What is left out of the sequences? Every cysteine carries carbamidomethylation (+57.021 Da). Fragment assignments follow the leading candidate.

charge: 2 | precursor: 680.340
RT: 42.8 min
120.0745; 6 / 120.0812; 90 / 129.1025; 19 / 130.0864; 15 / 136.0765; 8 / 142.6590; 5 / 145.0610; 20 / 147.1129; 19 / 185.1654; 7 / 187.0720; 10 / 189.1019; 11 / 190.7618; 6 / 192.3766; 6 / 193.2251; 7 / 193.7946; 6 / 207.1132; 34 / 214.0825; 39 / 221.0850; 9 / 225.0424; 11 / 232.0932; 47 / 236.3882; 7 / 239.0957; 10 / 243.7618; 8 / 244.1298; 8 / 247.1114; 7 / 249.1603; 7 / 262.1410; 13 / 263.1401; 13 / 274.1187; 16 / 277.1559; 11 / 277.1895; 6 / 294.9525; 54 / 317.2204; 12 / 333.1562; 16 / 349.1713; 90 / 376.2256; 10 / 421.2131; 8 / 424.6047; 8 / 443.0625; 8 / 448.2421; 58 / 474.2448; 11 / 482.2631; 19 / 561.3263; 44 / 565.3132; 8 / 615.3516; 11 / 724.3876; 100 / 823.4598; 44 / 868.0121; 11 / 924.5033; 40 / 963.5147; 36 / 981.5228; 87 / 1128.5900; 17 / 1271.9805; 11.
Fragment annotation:
147.1129  y1
262.1410  y2
349.1713  y3
448.2421  y4
561.3263  y5
724.3876  y6
823.4598  y7
924.5033  y8
981.5228  y9
1128.5900  y10
145.0610  b2
232.0932  b3
129.1025  y1-H2O
130.0864  y1-NH3
244.1298  y2-H2O
963.5147  y9-H2O
482.2631  y9-H2O 2+
214.0825  b3-H2O
249.1603  int YL-CO
263.1401  int VY
277.1559  int YL
376.2256  int VYL
120.0812  imm(F)
136.0765  imm(Y)
Matches:
#1 SGSFGTVYLVSDK, fairly confident
Mods: none | Molecular formula: C61H94N14O21 | Calculated mass: 1358.6718 Da | Matched intensity: 72% | Backbone bonds with an ion: 11 of 12 | Taxon: Homo sapiens

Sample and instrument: Source species: Homo sapiens. Fragmentation type: HCD.